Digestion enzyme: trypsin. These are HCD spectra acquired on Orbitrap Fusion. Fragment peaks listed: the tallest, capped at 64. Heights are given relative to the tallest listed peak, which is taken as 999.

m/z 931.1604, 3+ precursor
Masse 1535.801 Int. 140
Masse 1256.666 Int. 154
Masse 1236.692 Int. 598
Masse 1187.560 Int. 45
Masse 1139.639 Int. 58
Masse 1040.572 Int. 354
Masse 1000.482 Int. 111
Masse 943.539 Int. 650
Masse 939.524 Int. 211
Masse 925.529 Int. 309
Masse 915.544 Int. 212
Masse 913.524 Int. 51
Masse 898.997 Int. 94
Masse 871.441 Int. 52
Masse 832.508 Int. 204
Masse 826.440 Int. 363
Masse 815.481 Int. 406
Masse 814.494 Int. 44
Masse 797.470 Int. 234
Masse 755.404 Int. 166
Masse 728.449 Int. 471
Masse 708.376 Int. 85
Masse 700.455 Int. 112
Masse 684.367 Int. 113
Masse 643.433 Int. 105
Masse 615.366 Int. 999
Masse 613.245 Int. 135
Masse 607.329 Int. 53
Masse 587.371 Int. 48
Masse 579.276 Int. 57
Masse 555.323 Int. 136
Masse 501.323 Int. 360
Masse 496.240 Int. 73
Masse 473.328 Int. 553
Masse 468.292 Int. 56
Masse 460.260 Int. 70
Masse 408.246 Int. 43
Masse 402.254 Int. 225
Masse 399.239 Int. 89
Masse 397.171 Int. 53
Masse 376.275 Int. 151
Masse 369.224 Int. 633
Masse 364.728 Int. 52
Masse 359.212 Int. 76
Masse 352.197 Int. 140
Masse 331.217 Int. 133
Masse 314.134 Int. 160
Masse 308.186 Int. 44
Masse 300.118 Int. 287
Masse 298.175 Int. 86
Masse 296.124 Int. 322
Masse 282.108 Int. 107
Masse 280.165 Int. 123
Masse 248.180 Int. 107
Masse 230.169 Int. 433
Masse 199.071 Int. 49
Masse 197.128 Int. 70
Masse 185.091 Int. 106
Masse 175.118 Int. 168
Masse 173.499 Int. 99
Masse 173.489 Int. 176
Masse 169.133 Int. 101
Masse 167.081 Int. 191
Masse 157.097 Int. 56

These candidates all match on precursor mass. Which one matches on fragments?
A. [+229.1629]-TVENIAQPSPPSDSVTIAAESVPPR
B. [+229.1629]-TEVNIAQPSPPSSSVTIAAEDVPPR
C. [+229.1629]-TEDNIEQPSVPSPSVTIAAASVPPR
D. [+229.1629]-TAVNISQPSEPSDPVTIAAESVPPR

[+229.1629]-TAVNISQPSEPSDPVTIAAESVPPR (D). For the b and y ions, the match counts are 11 for A, 5 for B, 6 for C and 20 for D.

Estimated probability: 0.99
Matched peaks: 157.097 [int(PS-CO)], 167.081 [int(PS-H2O)], 169.133 [int(PV-CO)], 175.118 [y1], 185.091 [int(PS)], 197.128 [int(PV)], 230.169 [whole tag], 280.165 [int(PVT-H2O)], 282.108 [int(PSD-H2O)], 296.124 [int(PSE-H2O)], 298.175 [int(PVT)], 300.118 [int(PSD)], 314.134 [int(PSE)], 331.217 [b1], 352.197 [y3-NH3], 369.224 [y3], 397.171 [int(PSDP)], 402.254 [b2], 468.292 [y4], 473.328 [a3], 496.240 [int(PSDPV)], 501.323 [b3], 555.323 [y5], 587.371 [a4], 613.245 [int(PSEPSD)], 615.366 [b4], 684.367 [y6], 700.455 [a5], 728.449 [b5], 755.404 [y7], 797.470 [b6-H2O], 815.481 [b6], 826.440 [y8], 915.544 [a7], 925.529 [b7-H2O], 939.524 [y9], 943.539 [b7], 1040.572 [y10], 1139.639 [y11], 1236.692 [y12], 1256.666 [b10], 1535.801 [y15]
Probably co-isolated: [+229.1629]-ETFTYEWTVPK[+229.1629], 2+, precursor 930.00. Ions: 376.275 [y1], 460.260 [b2], 607.329 [b3], 708.376 [b4], 871.441 [b5], 1000.482 [b6]